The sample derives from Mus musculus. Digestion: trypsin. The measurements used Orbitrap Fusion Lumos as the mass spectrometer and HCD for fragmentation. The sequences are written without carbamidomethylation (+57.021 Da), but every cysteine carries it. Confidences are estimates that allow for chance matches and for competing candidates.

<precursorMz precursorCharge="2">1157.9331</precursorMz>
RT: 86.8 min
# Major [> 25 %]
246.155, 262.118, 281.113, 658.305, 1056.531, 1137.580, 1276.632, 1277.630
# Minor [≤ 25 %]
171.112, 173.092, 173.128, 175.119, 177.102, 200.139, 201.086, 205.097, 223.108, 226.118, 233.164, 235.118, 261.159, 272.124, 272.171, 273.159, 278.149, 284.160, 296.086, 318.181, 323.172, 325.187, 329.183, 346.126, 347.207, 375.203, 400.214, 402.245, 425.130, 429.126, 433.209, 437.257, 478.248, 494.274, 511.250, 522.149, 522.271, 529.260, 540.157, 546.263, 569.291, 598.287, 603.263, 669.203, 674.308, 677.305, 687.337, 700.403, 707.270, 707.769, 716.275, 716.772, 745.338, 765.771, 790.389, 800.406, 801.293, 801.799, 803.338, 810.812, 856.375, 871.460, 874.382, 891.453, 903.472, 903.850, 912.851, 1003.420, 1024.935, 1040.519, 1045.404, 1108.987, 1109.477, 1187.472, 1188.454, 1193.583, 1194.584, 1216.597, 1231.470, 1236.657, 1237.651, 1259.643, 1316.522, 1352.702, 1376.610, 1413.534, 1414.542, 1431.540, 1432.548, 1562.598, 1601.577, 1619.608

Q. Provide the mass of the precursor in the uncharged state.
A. (m/z − 1.00728) × 2 = 2313.852 Da.

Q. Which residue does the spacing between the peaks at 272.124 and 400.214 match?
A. The spacing comes out at 128.090. That corresponds to lysine (K), residue mass 128.095.

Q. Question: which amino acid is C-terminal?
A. D, aspartate.

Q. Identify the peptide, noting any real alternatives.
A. {"AEAKEESEES[Phospho]DEDMGFGLFD": 0.99}

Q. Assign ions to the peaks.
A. 173.092 -> a2, 201.086 -> b2, 262.118 -> int(GFG), 272.124 -> b3, 281.113 -> y2, 318.181 -> int(FGL), 329.183 -> int(EAK), 346.126 -> int(EES), 375.203 -> int(GFGL), 400.214 -> b4, 433.209 -> y4-H2O, 511.250 -> b5-H2O, 529.260 -> b5, 598.287 -> y5, 658.305 -> b6, 716.275 -> b13-H3PO4(2+), 716.772 -> b13-H3PO4(2+)+i, 745.338 -> b7, 856.375 -> b8-H2O, 874.382 -> b8, 1003.420 -> b9, 1187.472 -> b11-H3PO4, 1316.522 -> b12-H3PO4, 1431.540 -> b13-H3PO4, 1432.548 -> b13-H3PO4+i, 1619.608 -> b15-H3PO4

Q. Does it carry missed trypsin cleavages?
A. Uncut after K4; total 1.

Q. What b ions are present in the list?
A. b2, b3, b4, b5, b6, b7, b8 and b9.

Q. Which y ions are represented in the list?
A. y2 and y5.

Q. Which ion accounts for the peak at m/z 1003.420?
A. m/z 1003.420 is due to b9, that is, the first 9 residues (AEAKEESEE), charge 1+.